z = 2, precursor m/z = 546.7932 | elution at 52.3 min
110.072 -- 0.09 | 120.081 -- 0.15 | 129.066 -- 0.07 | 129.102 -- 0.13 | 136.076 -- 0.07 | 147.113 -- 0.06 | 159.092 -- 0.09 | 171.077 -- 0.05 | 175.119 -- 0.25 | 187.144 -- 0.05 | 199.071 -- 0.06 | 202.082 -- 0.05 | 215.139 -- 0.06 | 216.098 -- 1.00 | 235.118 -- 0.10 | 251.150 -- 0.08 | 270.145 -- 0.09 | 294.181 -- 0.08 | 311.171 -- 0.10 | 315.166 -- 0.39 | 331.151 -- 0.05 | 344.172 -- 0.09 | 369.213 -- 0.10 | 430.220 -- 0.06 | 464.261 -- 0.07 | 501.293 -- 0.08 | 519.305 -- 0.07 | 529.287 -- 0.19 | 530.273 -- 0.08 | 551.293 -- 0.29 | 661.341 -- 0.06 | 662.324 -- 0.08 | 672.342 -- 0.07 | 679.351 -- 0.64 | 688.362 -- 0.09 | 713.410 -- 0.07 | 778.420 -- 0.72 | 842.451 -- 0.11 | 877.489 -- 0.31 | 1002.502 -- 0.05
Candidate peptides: {"TNVVQSAFAR": "99%"}
Formula: C47H77N15O15 | Theoretical neutral mass: 1091.5724 Da | Precursor error: -0.5 ppm | Explained intensity: 64% | Backbone bonds with an ion: 6 of 9 | From protein: Phosphoinositide phosphatase SAC1 (A0A0F7SKH9) | Location: 620-629 | Species: Phaffia rhodozyma | Measured neutral mass: 1091.572 Da | Residues whose order the peaks leave open: T1-N2, A7-A9
Matched peaks:
mz,ion
120.081,immonium F
175.119,y(1)+
199.071,b(2)-NH3+
216.098,b(2)+
315.166,b(3)+
464.261,y(4)+
551.293,y(5)+
661.341,y(6)-H2O+
662.324,y(6)-NH3+
679.351,y(6)+
778.420,y(7)+
877.489,y(8)+

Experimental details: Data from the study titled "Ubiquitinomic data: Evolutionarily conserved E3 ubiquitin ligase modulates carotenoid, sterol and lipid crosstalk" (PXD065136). Derived from Phaffia rhodozyma. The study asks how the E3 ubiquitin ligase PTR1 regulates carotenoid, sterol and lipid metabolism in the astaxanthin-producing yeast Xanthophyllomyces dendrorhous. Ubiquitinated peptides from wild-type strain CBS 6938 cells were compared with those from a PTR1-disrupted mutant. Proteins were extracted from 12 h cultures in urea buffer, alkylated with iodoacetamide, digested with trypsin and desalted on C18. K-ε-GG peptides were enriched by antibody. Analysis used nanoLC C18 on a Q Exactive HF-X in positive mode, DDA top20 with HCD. The sample: strain: CBS 6938; genotype: wild type; material: cells; time: 12 h culture; extract: K-ε-GG ubiquitin remnant peptide enrichment. Proteins were proteolysed with trypsin. Instrument: Q Exactive HF-X; fragmentation: HCD.